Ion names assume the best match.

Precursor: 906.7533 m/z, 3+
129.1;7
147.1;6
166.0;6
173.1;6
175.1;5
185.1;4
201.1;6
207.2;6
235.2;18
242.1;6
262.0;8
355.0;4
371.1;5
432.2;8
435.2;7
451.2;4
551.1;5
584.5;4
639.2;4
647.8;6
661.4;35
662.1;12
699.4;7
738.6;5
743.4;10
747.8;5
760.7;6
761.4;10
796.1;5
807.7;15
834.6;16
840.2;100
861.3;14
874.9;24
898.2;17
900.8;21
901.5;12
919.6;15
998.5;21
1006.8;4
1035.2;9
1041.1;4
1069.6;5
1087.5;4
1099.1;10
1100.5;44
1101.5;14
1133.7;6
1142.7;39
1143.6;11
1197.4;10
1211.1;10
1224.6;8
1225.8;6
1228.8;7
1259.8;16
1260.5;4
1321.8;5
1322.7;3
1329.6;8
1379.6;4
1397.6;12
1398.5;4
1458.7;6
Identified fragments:
840.2: y24^3
1142.7: y22^2
661.4: y13^2
998.5: y10
1259.8: y24^2
919.6: y18^2
807.7: y23^3
861.3: b16^2
901.5: y9
1397.6: b13
743.4: y7
1211.1: y23^2
1099.1: y21^2
1224.6: y12
262.0: y2
432.2: y4
435.2: b4
699.4: b13^2
129.1: y1-18
201.1: b2
1133.7: y22-18^2
1225.8: y12 isotope
147.1: y1
173.1: a2
1321.8: y13
747.8: b14^2
1398.5: b13 isotope
584.5: y17^3
1379.6: b13-18
1087.5: b21^2
451.2: y9^2
1322.7: y13 isotope
Peptide call: AEPHSEDDSRDASPPEPASPTIGLDK - 99%
Chemical formula: C113H176N32O46
Monoisotopic mass: 2717.2416 Da
Precursor error: -1.3 ppm
Bonds covered: 15 of 25
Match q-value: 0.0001
Stretches of unproven order: A1-E2, E6-D8, R10-S13, P15-E16, A18-S19, P20-T21, G23-L24

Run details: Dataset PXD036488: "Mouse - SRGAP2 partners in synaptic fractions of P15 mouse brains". The specimen is from Mus musculus. Sample conditions: strain: Swiss; material: brain synaptic membrane fraction; time: postnatal day 15; extract: co-immunoprecipitation, on-bead tryptic digest. Digestion protease: trypsin. Precursors were fragmented using HCD; instrument: Orbitrap Fusion. Fragment masses are of low resolution, good to about 0.5 m/z.